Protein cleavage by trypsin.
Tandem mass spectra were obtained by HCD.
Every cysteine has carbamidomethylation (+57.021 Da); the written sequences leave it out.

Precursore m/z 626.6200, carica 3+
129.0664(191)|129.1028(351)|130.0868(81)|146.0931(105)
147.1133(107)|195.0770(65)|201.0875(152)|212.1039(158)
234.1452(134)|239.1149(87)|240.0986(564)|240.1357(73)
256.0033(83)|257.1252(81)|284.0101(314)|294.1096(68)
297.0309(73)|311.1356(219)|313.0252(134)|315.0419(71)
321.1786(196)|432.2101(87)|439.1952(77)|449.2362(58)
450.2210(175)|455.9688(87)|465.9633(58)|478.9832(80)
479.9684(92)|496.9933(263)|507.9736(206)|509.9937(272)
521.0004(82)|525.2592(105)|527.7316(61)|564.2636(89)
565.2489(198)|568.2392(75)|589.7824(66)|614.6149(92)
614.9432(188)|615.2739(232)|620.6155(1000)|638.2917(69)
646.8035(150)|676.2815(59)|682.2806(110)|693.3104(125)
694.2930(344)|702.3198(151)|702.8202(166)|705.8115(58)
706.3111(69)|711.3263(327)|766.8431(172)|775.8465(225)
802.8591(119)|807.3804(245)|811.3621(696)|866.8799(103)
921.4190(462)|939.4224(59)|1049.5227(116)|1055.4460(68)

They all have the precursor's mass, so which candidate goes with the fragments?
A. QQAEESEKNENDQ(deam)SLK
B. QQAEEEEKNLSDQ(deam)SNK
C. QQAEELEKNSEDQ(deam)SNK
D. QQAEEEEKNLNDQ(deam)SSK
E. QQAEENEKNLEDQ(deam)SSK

E, which is QQAEENEKNLEDQ(deam)SSK. b and y ions matched in the spectrum: 6 for A, 7 for B, 7 for C, 10 for D and 16 for E.

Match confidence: 98%
Fragment annotation: y1 (147.1133); y2 (234.1452); y3 (321.1786); y4 (450.2210); y5 (565.2489); y6 (694.2930); y7 (807.3804); y8 (921.4190); y9 (1049.5227); y9²⁺ (525.2592); y10²⁺ (589.7824); y11²⁺ (646.8035); y12²⁺ (711.3263); y13²⁺ (775.8465); y14²⁺ (811.3621); b2 (257.1252); y1-H2O (129.1028); y1-NH3 (130.0868); y4-H2O (432.2101); y6-H2O (676.2815); y11-NH3²⁺ (638.2917); y12-H2O²⁺ (702.3198); y13-H2O²⁺ (766.8431); y14-NH3²⁺ (802.8591); y15-NH3²⁺ (866.8799); b2-H2O (239.1149); b2-NH3 (240.0986); b3-NH3 (311.1356); b4-H2O (439.1952); b5-H2O (568.2392); b6-H2O (682.2806); b8-H2O (939.4224); b9-NH3²⁺ (527.7316); b12-H2O²⁺ (705.8115); b12-NH3²⁺ (706.3111); parent-H2O³⁺ (620.6155); int AE (201.0875); y12-H2O²⁺+i (702.8202)